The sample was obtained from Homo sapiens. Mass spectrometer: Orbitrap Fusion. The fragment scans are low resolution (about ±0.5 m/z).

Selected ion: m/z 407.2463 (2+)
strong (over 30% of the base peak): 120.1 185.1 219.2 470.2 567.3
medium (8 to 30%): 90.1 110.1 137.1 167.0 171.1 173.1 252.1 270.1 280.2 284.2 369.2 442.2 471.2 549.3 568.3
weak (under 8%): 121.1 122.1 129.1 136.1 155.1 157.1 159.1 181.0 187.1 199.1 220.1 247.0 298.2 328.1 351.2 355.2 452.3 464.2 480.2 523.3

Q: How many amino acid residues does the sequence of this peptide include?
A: Peptide length = 7 residues.

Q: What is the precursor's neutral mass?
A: 812.478 Da [(m/z − 1.00728) × 2].

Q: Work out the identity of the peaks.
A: 167.0 = y(1)-H2O | 185.1 = y(1) | 219.2 = a(2) | 247.0 = b(2) | 280.2 = y(2)-H2O | 284.2 = y(5)^2 | 298.2 = y(2) | 351.2 = y(3)-H2O | 369.2 = y(3) | 452.3 = y(4)-H2O | 470.2 = y(4) | 471.2 = y(4)+i | 549.3 = y(5)-H2O | 567.3 = y(5) | 568.3 = y(5)+i

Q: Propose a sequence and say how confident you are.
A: FVPTALR[Label:13C(6)15N(4)]
Estimated confidence: almost certain